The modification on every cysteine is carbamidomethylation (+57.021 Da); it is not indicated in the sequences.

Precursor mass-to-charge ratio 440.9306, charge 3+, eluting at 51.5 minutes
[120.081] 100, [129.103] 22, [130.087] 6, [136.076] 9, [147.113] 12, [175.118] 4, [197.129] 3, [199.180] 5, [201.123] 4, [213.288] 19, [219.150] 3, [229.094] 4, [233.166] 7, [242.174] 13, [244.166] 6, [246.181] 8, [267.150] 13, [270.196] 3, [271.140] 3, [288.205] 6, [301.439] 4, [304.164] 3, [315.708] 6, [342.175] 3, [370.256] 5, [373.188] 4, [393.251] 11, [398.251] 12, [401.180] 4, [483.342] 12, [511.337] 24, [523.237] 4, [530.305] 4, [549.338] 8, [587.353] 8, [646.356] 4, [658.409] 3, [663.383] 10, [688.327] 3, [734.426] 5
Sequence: LRQIFNGVFVK, probability 99%
Molecular formula: C63H101N17O14; Monoisotopic mass: 1319.7714 Da; Backbone bonds with an ion: 8 of 10; Protein match: Large ribosomal subunit protein uL30 (rpl7, Q6Q417); Position in protein: 112-122; Measured neutral mass: 1319.770 Da; Residues the ladder does not order: L1-R2, G7-V8
Fragment assignments:
120.081,imm F
511.337,b(4)
129.103,y(1)-H2O
147.113,y(1)
483.342,a(4)
398.251,b(3)
393.251,y(3)
663.383,y(6)
549.338,y(5)
246.181,y(2)
130.087,y(1)-NH3
370.256,a(3)
646.356,y(6)-NH3
271.140,internal-NGV
304.164,internal-GVF
270.196,b(2)
197.129,y(3)^2
658.409,b(5)

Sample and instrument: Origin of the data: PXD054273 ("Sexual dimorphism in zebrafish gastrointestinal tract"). The sample was taken from Danio rerio. The sample: material: gastrointestinal tract. Protein cleavage by trypsin. Acquisition: HCD on Q Exactive HF.